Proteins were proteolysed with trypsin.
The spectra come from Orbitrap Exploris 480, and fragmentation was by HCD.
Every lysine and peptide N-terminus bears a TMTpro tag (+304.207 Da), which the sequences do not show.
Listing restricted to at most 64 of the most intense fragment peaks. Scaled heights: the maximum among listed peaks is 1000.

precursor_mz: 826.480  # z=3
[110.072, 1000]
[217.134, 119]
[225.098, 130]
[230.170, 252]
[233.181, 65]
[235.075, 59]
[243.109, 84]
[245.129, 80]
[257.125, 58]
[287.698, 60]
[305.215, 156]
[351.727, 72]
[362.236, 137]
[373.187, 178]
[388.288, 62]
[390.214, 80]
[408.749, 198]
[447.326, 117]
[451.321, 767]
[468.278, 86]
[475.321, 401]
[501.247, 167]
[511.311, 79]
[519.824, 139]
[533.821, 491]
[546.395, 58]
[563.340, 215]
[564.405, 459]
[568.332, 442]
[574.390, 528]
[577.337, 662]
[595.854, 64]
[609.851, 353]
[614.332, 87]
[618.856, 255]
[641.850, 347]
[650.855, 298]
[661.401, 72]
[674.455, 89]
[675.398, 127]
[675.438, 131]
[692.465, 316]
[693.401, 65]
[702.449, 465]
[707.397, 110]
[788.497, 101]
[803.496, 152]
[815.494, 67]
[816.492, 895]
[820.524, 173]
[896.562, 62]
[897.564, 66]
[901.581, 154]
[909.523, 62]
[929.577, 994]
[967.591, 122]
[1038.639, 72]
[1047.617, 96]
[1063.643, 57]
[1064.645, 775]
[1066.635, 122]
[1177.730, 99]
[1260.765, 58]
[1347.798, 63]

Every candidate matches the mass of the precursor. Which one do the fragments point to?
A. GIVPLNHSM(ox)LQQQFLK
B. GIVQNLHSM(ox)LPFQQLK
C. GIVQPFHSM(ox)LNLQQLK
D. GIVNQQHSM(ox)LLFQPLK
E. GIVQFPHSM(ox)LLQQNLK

Option B.

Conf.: 0.99
Peak labels: 110.072 [imm(H)] | 217.134 [int(PF-CO)] | 225.098 [int(HS)] | 235.075 [int(SM(ox))] | 243.109 [int(QN)] | 245.129 [int(PF)] | 257.125 [int(QQ)] | 305.215 [cleaved tag] | 362.236 [b1] | 373.187 [int(PFQ)] | 447.326 [a2] | 451.321 [y1] | 475.321 [b2] | 501.247 [int(PFQQ)] | 533.821 [b7(2+)] | 546.395 [a3] | 564.405 [y2] | 568.332 [b8-H2O(2+)] | 574.390 [b3] | 577.337 [b8(2+)] | 614.332 [int(PFQQL)] | 641.850 [b9-H2O(2+)] | 650.855 [b9(2+)] | 674.455 [y3-H2O] | 675.438 [y3-NH3] | 692.465 [y3] | 702.449 [b4] | 707.397 [b10(2+)] | 788.497 [a5] | 803.496 [y4-NH3] | 816.492 [b5] | 820.524 [y4] | 901.581 [a6] | 929.577 [b6] | 967.591 [y5] | 1038.639 [a7] | 1047.617 [y6-NH3] | 1064.645 [y6] | 1066.635 [b7] | 1177.730 [y7] | 1260.765 [y8-CH4SO] | 1347.798 [y9-CH4SO]